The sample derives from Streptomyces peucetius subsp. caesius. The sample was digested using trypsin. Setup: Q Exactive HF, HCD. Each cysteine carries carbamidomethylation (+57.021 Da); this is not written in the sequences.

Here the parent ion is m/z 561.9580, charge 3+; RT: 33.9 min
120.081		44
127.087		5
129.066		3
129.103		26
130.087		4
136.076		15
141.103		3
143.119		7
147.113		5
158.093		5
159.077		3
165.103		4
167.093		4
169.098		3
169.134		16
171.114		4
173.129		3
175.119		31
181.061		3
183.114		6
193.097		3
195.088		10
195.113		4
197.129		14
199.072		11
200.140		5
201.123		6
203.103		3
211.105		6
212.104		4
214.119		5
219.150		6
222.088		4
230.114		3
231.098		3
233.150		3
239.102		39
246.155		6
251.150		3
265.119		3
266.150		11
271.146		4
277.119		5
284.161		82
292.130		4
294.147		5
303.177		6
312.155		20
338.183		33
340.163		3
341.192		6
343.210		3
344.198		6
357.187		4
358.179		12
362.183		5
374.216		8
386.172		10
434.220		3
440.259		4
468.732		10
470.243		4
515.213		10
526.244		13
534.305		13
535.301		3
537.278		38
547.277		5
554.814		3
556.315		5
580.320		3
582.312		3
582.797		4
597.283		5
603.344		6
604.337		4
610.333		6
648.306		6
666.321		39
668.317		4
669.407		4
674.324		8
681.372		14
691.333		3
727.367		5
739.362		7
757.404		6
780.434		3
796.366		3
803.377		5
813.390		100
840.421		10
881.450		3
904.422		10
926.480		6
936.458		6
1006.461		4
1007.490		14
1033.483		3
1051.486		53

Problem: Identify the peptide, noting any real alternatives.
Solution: THVPVFVTESM(ox)VGHK - 0.98

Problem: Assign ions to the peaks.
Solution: 120.081 (imm F); 129.103 (y1-H2O+); 130.087 (y1-NH3+); 147.113 (y1+); 294.147 (y5++); 338.183 (b3+); 341.192 (y3+); 440.259 (y4+); 534.305 (b5+); 610.333 (y6-CH4SO+); 674.324 (y6+); 681.372 (b6+); 780.434 (b7+); 803.377 (y7+); 840.421 (y8-CH4SO+); 904.422 (y8+)

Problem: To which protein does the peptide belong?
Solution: Small ribosomal subunit protein uS19 (rpsS, A0ABY6IAB1), residues 56 to 70.

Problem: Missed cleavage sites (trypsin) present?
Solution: The peptide contains none.